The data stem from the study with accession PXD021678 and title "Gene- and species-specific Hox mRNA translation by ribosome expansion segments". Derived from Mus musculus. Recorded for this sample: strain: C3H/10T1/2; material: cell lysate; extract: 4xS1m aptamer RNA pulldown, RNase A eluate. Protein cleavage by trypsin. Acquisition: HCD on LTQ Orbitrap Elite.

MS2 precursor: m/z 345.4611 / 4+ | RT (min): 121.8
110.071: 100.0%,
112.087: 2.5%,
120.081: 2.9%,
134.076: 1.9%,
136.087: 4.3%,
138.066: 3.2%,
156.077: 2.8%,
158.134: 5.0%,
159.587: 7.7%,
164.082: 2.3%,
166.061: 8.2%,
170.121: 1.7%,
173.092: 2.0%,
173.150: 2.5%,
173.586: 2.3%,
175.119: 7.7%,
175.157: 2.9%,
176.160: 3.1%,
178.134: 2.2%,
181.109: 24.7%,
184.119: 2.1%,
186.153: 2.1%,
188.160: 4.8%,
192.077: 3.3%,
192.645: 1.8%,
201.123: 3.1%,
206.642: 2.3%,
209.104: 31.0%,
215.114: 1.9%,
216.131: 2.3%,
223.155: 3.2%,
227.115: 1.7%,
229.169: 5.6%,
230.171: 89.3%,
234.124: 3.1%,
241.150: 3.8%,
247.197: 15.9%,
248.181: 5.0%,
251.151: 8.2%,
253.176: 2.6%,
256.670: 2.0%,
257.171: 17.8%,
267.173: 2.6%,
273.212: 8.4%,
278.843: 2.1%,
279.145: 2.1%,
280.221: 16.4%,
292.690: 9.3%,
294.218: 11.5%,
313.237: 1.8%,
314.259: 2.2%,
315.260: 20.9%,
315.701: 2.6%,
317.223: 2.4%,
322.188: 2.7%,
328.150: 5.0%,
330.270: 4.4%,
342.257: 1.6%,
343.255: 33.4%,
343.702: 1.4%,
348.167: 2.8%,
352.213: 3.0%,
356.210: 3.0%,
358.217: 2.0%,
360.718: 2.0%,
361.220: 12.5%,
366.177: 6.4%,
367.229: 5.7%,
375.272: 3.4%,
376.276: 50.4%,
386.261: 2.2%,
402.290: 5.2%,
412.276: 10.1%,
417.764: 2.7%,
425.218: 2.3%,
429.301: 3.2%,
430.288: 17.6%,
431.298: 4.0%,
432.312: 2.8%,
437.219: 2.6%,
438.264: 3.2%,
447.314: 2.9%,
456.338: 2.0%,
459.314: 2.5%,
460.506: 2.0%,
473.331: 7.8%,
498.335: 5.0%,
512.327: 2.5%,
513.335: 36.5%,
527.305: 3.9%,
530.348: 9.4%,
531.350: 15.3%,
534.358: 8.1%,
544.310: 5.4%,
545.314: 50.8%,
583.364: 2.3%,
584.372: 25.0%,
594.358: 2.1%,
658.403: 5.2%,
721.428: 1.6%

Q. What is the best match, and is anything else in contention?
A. {"[TMT6plex]-LSDLHAHK[TMT6plex]": "almost certain"}

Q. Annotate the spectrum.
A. {"110.071": "imm(H)", "230.171": "whole tag", "545.314": "b3", "376.276": "y1", "513.335": "y2", "343.255": "b1", "209.104": "int. HA", "584.372": "y3", "181.109": "int. HA-28", "315.260": "a1", "257.171": "y2(2+)", "430.288": "b2", "361.220": "y4(2+)", "412.276": "b2-18", "292.690": "y3(2+)", "251.151": "int. LH", "366.177": "int. DLH", "402.290": "a2", "658.403": "b4", "527.305": "b3-18", "241.150": "y4(3+)", "223.155": "int. LH-28", "417.764": "y5(2+)", "322.188": "int. LHA", "278.843": "y5(3+)", "721.428": "y4"}

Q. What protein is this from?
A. Hemoglobin subunit alpha (Hba, P01942), residues 84 to 91; the same sequence is also encoded elsewhere (other genes: 10).

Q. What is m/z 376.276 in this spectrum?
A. You are looking at y1 at m/z 376.276, which corresponds to the last residue (K), charge 1+.